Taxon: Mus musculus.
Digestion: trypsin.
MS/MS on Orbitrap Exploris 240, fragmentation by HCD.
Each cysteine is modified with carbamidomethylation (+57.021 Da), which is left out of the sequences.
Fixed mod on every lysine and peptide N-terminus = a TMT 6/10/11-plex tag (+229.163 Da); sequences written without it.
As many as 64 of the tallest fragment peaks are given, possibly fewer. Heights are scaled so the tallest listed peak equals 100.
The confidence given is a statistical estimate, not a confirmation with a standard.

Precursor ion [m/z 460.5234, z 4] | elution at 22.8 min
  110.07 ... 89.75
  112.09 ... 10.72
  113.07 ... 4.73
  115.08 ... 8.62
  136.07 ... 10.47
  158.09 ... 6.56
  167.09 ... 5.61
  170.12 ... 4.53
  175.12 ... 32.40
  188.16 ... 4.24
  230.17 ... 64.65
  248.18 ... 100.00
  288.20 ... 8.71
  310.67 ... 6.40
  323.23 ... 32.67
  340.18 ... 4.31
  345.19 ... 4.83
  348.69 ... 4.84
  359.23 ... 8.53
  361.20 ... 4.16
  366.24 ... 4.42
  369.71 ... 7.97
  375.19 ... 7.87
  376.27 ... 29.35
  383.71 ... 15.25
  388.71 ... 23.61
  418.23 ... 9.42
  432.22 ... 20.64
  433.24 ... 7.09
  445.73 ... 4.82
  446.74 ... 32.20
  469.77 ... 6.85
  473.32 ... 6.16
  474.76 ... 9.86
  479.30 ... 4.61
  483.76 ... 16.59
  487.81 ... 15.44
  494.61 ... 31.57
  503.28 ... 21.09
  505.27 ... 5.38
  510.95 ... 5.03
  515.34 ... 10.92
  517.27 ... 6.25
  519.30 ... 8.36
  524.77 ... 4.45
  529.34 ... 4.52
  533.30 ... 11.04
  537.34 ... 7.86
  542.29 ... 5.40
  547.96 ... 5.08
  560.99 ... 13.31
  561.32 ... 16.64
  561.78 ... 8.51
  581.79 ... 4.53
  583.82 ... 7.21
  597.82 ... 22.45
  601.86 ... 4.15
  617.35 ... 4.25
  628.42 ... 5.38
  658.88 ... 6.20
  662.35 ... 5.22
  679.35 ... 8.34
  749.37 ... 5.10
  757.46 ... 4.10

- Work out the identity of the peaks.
  376.27: y1, 323.23: y3++, 487.81: y6++, 537.34: y7++, 601.86: y8++, 658.88: y9++, 383.71: b4++, 433.24: b5++, 483.76: b6++, 533.30: b7++, 597.82: b8++, 515.34: y2-NH3, 628.42: y3-NH3, 757.46: y4-NH3, 310.67: b3-NH3++, 749.37: b4-NH3, 375.19: b4-NH3++, 474.76: b6-H2O++, 110.07: immonium H, 112.09: immonium R-NH3, 230.17: tag ion

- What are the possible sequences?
  HRNEVTVELRK (prob. 0.99)

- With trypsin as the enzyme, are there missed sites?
  Total missed: 2 (after R2 and R10).